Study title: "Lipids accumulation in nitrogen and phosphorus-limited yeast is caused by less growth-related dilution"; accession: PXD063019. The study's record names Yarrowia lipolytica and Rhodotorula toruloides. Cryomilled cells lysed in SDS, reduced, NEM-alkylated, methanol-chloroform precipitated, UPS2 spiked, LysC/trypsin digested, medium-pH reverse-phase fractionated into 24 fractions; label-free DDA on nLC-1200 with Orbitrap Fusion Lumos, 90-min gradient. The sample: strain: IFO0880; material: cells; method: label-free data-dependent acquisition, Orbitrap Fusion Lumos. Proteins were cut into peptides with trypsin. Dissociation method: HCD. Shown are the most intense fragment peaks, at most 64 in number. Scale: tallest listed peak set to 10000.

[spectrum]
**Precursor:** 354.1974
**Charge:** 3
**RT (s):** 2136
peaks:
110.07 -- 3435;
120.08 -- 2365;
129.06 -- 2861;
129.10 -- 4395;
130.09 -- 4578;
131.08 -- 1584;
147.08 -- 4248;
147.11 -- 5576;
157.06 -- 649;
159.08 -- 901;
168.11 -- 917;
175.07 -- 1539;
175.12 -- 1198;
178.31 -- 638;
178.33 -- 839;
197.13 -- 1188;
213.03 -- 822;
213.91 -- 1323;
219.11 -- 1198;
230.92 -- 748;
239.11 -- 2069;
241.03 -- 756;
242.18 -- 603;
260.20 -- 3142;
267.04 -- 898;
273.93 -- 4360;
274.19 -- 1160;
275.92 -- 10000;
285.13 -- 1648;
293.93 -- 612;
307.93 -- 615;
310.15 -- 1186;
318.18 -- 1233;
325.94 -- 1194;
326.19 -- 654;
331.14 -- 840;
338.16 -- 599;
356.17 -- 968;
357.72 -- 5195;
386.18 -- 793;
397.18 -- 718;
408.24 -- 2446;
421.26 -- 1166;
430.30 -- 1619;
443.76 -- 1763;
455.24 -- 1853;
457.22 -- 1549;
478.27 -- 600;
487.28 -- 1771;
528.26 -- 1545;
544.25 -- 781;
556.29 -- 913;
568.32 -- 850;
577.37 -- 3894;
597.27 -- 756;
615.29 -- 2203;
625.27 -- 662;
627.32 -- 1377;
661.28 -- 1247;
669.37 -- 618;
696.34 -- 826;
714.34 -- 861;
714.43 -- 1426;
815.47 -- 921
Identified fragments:
110.07	imm H
120.08	imm F
129.10	y1-H2O
130.09	y1-NH3
131.08	int SA-CO
147.08	a2
147.11	y1
157.06	b2-H2O
159.08	int SA
175.07	b2
219.11	int FA
239.11	int TH
242.18	y2-H2O
260.20	y2
285.13	int HF
310.15	int ATH
318.18	int FAV
356.17	int HFA
357.72	y6 2+
386.18	int THF
397.18	int SATH
408.24	y7 2+
430.30	y4
443.76	y8 2+
455.24	int HFAV
457.22	int ATHF
478.27	y9-H2O 2+
487.28	y9 2+
577.37	y5
714.43	y6
815.47	y7
Best hit: SSATHFAVLK
Chance of being right: 99%
Lower-ranked matches: none close
Modifications: none
Formula: C48H77N13O14
Precursor mass error: -0.9 ppm
Measured neutral mass: 1059.570 Da
Termini: one end was not made by the enzyme
Residues whose order the peaks leave open: A7-V8